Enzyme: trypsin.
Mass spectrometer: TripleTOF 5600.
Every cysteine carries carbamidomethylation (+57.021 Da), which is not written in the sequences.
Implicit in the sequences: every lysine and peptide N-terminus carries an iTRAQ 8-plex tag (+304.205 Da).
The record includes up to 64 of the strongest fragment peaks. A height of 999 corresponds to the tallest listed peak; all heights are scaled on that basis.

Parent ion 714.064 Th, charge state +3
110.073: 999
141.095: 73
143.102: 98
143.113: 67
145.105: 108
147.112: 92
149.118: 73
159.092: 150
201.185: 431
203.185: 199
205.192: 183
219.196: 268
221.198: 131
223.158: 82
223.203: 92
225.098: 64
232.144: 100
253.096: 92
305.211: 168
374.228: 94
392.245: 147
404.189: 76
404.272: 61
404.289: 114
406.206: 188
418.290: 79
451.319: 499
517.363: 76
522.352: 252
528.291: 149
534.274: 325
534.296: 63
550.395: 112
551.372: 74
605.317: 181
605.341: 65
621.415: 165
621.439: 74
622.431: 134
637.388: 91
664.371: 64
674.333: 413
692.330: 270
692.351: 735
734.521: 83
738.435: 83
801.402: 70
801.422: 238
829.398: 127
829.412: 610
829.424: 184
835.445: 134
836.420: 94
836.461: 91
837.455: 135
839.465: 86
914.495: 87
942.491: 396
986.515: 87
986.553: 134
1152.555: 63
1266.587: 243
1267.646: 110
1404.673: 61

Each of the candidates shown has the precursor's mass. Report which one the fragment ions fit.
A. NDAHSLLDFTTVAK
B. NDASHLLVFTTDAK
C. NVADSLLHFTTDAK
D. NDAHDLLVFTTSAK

Option B: NDASHLLVFTTDAK. A count of matched b and y ions gives 8 for A, 12 for B, 6 for C and 4 for D.

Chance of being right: 99%
Peaks accounted for: 451.319 y1+, 522.352 y2+, 637.388 y3+, 738.435 y4+, 839.465 y5+, 986.553 y6+, 534.274 b2+, 605.317 b3+, 692.351 b4+, 829.412 b5+, 942.491 b6+, 528.291 b7++, 534.296 y7-H2O++, 674.333 b4-H2O+, 406.206 b5-H2O++, 801.402 b12-NH3++, 836.420 b13-H2O++, 914.495 a6+, 225.098 internal SH, 110.073 immonium H, 305.211 tag ion